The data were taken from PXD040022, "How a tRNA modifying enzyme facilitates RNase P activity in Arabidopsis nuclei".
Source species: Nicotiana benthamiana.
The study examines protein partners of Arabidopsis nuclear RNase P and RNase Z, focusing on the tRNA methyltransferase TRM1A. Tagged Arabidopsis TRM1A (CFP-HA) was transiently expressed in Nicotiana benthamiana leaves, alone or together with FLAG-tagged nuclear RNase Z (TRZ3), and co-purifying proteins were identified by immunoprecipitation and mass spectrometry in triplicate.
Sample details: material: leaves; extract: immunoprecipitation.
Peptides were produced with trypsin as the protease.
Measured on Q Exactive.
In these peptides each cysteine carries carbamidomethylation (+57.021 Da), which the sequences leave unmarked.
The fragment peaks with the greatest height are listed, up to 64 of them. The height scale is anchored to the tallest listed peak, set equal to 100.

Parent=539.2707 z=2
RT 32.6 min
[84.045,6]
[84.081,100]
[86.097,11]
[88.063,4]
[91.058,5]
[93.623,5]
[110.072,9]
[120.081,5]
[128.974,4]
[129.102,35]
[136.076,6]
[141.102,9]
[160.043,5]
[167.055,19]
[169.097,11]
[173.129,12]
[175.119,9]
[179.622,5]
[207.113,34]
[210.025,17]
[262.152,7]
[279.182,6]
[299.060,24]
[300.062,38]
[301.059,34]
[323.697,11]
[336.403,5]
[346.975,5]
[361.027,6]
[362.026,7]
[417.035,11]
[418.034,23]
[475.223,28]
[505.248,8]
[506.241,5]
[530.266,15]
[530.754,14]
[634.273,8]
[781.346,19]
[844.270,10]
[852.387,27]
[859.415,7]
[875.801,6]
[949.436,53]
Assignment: KPAFEENSR [99%]
Formula: C46H72N14O16
Calculated monoisotopic mass: 1076.5251 Da
Precursor error: +1.6 ppm
Intensity explained: 42%
Bond coverage: 5 of 8
Order taken from the database: F4-N7
Ions assigned:
[84.045,6] <imm E-H2O>
[84.081,100] <imm K-NH3>
[86.097,11] <?>
[88.063,4] <?>
[91.058,5] <?>
[93.623,5] <?>
[110.072,9] <?>
[120.081,5] <imm F>
[128.974,4] <?>
[129.102,35] <?>
[136.076,6] <?>
[141.102,9] <?>
[160.043,5] <?>
[167.055,19] <?>
[169.097,11] <?>
[173.129,12] <?>
[175.119,9] <y1>
[179.622,5] <?>
[207.113,34] <?>
[210.025,17] <?>
[262.152,7] <y2>
[279.182,6] <b3-H2O>
[299.060,24] <?>
[300.062,38] <?>
[301.059,34] <?>
[323.697,11] <?>
[336.403,5] <?>
[346.975,5] <?>
[361.027,6] <?>
[362.026,7] <?>
[417.035,11] <?>
[418.034,23] <?>
[475.223,28] <y8(2+)>
[505.248,8] <?>
[506.241,5] <?>
[530.266,15] <parent-H2O(2+)>
[530.754,14] <parent-NH3(2+)>
[634.273,8] <?>
[781.346,19] <y6>
[844.270,10] <?>
[852.387,27] <y7>
[859.415,7] <?>
[875.801,6] <?>
[949.436,53] <y8>